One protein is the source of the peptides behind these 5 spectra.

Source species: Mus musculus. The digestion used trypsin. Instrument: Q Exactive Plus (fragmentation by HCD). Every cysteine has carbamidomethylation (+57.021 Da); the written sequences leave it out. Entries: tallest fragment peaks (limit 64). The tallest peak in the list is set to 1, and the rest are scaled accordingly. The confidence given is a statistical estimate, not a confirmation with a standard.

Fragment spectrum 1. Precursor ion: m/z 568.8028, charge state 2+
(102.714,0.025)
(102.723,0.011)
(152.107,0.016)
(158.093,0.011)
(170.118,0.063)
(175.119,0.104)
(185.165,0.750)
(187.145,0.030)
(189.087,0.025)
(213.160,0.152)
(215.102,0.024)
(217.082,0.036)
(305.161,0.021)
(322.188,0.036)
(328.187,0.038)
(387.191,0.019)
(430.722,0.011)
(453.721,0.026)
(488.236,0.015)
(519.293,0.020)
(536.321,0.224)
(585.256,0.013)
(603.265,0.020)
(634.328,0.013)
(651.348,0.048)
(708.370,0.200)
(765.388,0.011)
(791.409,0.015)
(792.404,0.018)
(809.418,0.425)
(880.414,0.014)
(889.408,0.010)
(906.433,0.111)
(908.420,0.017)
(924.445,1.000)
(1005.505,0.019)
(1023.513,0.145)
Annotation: 175.119 [y1], 322.188 [y2], 536.321 [y3], 651.348 [y4], 708.370 [y5], 809.418 [y6], 924.445 [y7], 1023.513 [y8], 213.160 [b2], 328.187 [b3], 158.093 [y1-NH3], 305.161 [y2-NH3], 519.293 [y3-NH3], 791.409 [y6-H2O], 906.433 [y7-H2O], 453.721 [y7-H2O(2+)], 1005.505 [y8-H2O], 185.165 [a2], 189.087 [internal-DT-CO], 215.102 [internal-VD], 217.082 [internal-DT], 387.191 [internal-GDK[+86.0368]], 488.236 [internal-TGDK[+86.0368]]
What it could be: {"LVDTGDK[+86.0368]FR": "90%"}

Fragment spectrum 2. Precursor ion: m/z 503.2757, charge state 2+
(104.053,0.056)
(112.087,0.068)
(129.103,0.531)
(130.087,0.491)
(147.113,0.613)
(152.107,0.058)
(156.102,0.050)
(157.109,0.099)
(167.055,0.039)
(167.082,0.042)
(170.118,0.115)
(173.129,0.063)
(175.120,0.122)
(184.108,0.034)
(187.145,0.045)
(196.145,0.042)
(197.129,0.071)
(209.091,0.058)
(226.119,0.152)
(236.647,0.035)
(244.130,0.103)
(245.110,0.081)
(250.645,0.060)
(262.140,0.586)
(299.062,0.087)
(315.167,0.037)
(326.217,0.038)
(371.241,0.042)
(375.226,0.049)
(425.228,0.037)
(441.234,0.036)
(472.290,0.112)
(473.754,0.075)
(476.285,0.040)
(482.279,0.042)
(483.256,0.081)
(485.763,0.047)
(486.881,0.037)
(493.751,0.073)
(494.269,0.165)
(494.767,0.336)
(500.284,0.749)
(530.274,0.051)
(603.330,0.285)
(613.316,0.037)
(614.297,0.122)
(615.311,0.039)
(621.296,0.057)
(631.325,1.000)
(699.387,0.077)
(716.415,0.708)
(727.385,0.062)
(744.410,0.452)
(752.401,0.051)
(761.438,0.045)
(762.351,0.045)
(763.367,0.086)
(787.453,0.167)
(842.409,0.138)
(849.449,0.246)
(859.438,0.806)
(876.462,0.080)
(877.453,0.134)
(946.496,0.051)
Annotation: 147.113 [y1], 262.140 [y2], 375.226 [y3], 849.449 [y6], 425.228 [y6(2+)], 371.241 [b2], 500.284 [b3], 631.325 [b4], 744.410 [b5], 859.438 [b6], 129.103 [y1-H2O], 130.087 [y1-NH3], 244.130 [y2-H2O], 482.279 [b3-H2O], 483.256 [b3-NH3], 613.316 [b4-H2O], 614.297 [b4-NH3], 727.385 [b5-NH3], 842.409 [b6-NH3], 472.290 [a3], 603.330 [a4], 716.415 [a5], 494.269 [prec-H2O(2+)], 494.767 [prec-NH3(2+)], 104.053 [immonium M], 112.087 [immonium R-NH3]
What it could be: {"RK[+86.0368]EMIDK": "90%"}

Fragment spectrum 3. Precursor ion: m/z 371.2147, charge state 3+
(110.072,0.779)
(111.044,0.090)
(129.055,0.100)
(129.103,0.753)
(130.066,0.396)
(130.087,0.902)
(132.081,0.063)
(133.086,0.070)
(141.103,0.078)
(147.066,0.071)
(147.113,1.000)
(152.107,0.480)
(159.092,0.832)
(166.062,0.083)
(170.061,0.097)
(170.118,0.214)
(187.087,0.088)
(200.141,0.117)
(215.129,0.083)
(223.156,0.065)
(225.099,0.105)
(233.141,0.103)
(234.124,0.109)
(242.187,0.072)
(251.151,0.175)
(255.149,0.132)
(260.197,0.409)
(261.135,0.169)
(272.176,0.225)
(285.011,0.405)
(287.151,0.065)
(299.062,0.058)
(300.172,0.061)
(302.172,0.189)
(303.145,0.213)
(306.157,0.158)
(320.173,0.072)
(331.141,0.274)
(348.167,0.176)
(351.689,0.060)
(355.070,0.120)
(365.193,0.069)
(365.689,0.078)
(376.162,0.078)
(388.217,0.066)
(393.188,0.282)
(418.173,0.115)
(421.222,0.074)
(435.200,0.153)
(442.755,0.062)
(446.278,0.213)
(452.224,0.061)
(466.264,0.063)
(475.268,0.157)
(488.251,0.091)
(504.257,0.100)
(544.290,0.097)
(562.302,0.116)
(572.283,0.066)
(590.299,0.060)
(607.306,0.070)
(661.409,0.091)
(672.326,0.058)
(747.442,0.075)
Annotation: 147.113 [y1], 260.197 [y2], 446.278 [y3], 747.442 [y5], 442.755 [y6(2+)], 365.193 [b3], 452.224 [b4], 129.103 [y1-H2O], 130.087 [y1-NH3], 242.187 [y2-H2O], 215.129 [y3-NH3(2+)], 348.167 [b3-NH3], 435.200 [b4-NH3], 200.141 [a2], 223.156 [internal-LH-CO], 225.099 [internal-HS], 251.151 [internal-LH], 272.176 [internal-WL-CO], 300.172 [internal-WL], 302.172 [internal-SK[+86.0368]], 488.251 [internal-SK[+86.0368]W], 110.072 [immonium H], 159.092 [immonium W]
What it could be: {"NLHSK[+86.0368]WLK": "90%"}

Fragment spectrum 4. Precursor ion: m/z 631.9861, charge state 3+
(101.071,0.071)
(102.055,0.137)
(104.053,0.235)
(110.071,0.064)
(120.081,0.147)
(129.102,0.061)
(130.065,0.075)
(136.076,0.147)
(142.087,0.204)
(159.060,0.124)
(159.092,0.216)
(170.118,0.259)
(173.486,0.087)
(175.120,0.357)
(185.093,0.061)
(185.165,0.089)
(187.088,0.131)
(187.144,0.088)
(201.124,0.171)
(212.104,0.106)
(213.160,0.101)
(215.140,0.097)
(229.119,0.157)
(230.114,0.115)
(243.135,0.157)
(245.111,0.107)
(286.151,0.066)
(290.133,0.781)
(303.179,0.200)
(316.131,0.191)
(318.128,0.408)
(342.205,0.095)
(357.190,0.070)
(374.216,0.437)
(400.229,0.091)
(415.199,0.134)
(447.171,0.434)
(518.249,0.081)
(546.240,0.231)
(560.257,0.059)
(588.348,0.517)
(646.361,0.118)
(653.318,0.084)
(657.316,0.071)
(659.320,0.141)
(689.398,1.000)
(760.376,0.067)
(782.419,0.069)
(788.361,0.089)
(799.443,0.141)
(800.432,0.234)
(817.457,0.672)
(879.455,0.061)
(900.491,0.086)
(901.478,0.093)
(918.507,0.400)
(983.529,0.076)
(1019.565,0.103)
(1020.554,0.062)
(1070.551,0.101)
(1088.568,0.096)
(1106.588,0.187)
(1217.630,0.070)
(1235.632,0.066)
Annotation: 175.120 [y1], 303.179 [y2], 374.216 [y3], 588.348 [y4], 689.398 [y5], 817.457 [y6], 918.507 [y7], 1019.565 [y8], 1106.588 [y9], 1235.632 [y10], 318.128 [b2], 447.171 [b3], 546.240 [b4], 659.320 [b5], 788.361 [b6], 286.151 [y2-NH3], 357.190 [y3-NH3], 799.443 [y6-H2O], 800.432 [y6-NH3], 400.229 [y6-H2O(2+)], 900.491 [y7-H2O], 901.478 [y7-NH3], 1088.568 [y9-H2O], 1217.630 [y10-H2O], 290.133 [a2], 518.249 [a4], 760.376 [a6], 185.165 [internal-VL-CO], 201.124 [internal-EV-CO], 212.104 [internal-TQ-H2O], 213.160 [internal-VL], 215.140 [internal-LE-CO], 229.119 [internal-EV], 230.114 [internal-TQ], 243.135 [internal-LE], 316.131 [internal-WE], 342.205 [internal-EVL], 415.199 [internal-WEV], 101.071 [immonium Q], 102.055 [immonium E], 104.053 [immonium M], 159.092 [immonium W]
What it could be: {"MWEVLESTTQTK[+86.0368]AQR": "90%"}

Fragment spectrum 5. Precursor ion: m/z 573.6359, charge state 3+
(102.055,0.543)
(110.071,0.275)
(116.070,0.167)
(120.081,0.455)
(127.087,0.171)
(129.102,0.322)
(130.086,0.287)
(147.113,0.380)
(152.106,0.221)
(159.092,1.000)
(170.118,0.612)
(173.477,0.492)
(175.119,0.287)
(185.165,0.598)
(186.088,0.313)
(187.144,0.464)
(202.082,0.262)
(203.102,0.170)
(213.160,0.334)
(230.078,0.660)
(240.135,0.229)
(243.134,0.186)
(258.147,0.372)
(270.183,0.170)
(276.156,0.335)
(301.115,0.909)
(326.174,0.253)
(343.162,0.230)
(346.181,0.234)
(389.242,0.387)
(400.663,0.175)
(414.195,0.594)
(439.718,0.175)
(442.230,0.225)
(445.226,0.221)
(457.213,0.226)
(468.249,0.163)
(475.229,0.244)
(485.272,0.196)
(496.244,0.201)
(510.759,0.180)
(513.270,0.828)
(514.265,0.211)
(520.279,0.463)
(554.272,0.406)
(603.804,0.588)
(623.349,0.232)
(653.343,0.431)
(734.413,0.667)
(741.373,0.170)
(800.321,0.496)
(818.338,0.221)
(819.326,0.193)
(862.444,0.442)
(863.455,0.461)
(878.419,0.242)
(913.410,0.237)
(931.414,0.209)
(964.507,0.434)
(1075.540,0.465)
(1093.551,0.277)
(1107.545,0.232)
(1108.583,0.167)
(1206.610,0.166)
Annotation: 147.113 [y1], 276.156 [y2], 389.242 [y3], 520.279 [y4], 734.413 [y5], 863.455 [y6], 964.507 [y7], 1093.551 [y8], 1206.610 [y9], 213.160 [b2], 442.230 [b4], 513.270 [b5], 129.102 [y1-H2O], 130.086 [y1-NH3], 258.147 [y2-H2O], 1075.540 [y8-H2O], 496.244 [b5-NH3], 185.165 [a2], 485.272 [a5], 301.115 [internal-DNA], 343.162 [internal-LDN], 102.055 [immonium E]
What it could be: {"VLDNAIETEK[+86.0368]MIEK": "90%"}

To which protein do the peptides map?
Spectrin beta chain, non-erythrocytic 1 (Sptbn1, Q62261).